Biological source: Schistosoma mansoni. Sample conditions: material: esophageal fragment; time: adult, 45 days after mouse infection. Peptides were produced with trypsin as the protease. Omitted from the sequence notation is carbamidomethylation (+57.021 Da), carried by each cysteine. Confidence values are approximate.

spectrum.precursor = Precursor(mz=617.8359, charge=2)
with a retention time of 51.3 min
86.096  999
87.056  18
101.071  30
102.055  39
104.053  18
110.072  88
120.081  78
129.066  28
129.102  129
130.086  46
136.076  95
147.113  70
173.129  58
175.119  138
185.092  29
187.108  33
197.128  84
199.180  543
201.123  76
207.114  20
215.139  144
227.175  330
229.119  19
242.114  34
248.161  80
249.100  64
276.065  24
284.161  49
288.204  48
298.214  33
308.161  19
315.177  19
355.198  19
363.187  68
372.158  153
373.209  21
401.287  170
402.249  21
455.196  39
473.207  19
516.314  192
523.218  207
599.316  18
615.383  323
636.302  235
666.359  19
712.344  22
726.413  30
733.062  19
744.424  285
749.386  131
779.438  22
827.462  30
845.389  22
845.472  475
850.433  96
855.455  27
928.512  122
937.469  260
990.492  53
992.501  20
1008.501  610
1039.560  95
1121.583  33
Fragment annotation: 86.10 imm L/I, 1008.50 y9, 199.18 a2, 227.18 b2, 937.47 y8, 636.30 y5, 523.22 y4, 215.14 int TL, 749.39 y6, 129.10 y1-H2O, 850.43 y7, 197.13 int TL-H2O, 248.16 y2, 147.11 y1, 363.19 y3, 990.49 y9-H2O, 130.09 y1-NH3, 1121.58 y10, 298.21 b3, 276.07 int CD, 373.21 int LAST
ID: LLASTLLCDTK
Conf.: strong, 90%
Molecular formula: C53H95N13O18S
Intensity explained: 57%
Bonds covered: 10 of 10
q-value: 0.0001
Measured neutral mass: 1233.657 Da
Order not fixed by the main ion series: none
Likely also present: ELM(ox)TEVDLLR (2+, m/z 617.82): 175.12 y1, 288.20 y2, 401.29 y3, 516.31 y4, 615.38 y5, 744.42 y6, 845.47 y7